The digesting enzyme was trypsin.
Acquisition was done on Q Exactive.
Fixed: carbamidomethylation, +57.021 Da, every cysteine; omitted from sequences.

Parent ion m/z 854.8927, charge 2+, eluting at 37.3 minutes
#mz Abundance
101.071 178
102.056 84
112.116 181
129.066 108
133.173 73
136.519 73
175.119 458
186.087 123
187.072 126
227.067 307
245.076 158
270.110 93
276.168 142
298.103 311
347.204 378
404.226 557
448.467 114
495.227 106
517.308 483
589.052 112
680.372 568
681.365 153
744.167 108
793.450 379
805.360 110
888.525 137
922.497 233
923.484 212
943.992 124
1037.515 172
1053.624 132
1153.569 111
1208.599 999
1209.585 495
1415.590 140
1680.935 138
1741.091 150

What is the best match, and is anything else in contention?
EDAGQGNDELYIQTR 99%

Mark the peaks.
175.119 y1
276.168 y2
404.226 y3
517.308 y4
680.372 y5
793.450 y6
922.497 y7
1037.515 y8
1208.599 y10
245.076 b2
227.067 b2-H2O
298.103 b3-H2O
1415.590 b13-H2O
102.056 a1
129.066 internal-AG
186.087 internal-GQ
187.072 internal-DA
101.071 Q immonium